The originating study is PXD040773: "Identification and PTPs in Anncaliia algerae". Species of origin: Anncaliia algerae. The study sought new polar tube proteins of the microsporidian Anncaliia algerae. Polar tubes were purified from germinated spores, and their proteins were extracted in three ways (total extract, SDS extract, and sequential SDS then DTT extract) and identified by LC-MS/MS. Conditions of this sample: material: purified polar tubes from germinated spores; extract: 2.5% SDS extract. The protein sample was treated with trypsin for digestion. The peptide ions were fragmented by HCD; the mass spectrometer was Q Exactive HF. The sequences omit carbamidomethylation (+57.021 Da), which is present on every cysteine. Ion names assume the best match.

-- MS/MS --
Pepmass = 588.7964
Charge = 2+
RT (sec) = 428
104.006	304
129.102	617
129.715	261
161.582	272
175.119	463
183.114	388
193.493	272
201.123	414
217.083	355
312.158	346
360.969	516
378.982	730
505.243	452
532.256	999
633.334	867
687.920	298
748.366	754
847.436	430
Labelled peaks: {"175.12": "y1", "505.24": "y4", "633.33": "y5", "748.37": "y6", "847.44": "y7", "532.26": "y9^2", "201.12": "b2", "183.11": "b2-H2O", "312.16": "b3-H2O", "217.08": "internal SE"}
Proposed sequence: LSEVDKSNER (almost certain)
Mods: none | Elemental formula: C47H81N15O20 | Calculated mass: 1175.5782 Da | Share of listed intensity explained: 63% | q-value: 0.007 | Taxon: Anncaliia algerae | Observed mass: 1175.578 Da | Residues whose order the peaks leave open: S7-E9